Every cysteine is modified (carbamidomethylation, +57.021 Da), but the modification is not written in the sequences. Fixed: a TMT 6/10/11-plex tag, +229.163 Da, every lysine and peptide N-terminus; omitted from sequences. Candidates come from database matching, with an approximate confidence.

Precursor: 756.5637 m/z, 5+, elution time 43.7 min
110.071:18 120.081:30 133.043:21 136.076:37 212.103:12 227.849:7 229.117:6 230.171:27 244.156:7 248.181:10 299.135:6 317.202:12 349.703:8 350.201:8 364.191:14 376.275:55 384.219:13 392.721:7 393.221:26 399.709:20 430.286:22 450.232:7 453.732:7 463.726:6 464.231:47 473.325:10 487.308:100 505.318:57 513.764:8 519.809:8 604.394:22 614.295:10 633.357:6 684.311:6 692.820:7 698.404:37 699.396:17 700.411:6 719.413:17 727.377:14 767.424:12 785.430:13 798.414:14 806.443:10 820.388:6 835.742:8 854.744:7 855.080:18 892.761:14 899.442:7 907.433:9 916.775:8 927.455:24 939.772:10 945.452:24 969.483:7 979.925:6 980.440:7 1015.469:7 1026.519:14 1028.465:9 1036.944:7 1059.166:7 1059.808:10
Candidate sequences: none found

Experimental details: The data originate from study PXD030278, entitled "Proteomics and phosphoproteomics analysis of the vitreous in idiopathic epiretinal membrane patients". The sample is from Homo sapiens. Sample details: material: vitreous humor. Proteins were cut into peptides with trypsin. Instrument and fragmentation method: Orbitrap Exploris 480, HCD.